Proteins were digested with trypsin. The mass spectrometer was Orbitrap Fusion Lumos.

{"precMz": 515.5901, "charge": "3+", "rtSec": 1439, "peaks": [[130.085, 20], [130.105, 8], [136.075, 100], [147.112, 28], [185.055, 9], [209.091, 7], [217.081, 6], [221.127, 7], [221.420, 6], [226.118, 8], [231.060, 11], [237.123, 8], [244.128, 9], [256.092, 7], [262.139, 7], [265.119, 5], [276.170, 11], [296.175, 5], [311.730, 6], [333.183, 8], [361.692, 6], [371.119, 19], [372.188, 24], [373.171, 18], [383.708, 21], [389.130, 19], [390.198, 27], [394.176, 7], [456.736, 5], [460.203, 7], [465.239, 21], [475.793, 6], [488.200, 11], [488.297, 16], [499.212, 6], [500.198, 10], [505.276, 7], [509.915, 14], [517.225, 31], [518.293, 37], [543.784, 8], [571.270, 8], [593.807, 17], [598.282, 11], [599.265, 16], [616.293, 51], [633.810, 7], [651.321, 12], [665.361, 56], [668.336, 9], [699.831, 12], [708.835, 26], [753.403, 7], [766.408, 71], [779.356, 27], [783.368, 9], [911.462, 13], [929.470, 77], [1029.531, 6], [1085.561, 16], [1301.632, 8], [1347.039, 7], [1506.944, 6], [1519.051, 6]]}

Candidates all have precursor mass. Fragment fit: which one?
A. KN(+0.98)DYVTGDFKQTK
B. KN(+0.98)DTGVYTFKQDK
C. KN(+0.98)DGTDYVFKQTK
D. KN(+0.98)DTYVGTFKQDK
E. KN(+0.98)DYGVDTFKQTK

B, namely KN(+0.98)DTGVYTFKQDK. The b and y ions that match come to 10 for A, 21 for B, 8 for C, 17 for D and 7 for E.

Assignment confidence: very strong
Matched peaks: 136.075 -> imm. Y, 929.470 -> y7, 766.408 -> y6, 665.361 -> y5, 616.293 -> b6, 518.293 -> y4, 517.225 -> b5, 147.112 -> y1, 390.198 -> y3, 779.356 -> b7, 708.835 -> y12^2+, 372.188 -> y3-H2O, 383.708 -> y6^2+, 465.239 -> y7^2+, 130.085 -> y1-NH3, 389.130 -> internal N(+0.98)DTG, 373.171 -> y3-NH3, 593.807 -> y10^2+, 1085.561 -> y9, 599.265 -> b6-NH3, 509.915 -> p-NH3^3+, 911.462 -> y7-H2O, 651.321 -> y11^2+, 699.831 -> b12^2+, 276.170 -> internal FK, 598.282 -> b6-H2O, 231.060 -> internal N(+0.98)D, 500.198 -> b5-NH3, 244.128 -> b2, 226.118 -> b2-H2O, 1301.632 -> y11, 333.183 -> y5^2+, 237.123 -> internal YT-CO, 505.276 -> internal TFKQ, 262.139 -> y2, 460.203 -> b4, 499.212 -> b5-H2O, 217.081 -> internal DT, 265.119 -> internal YT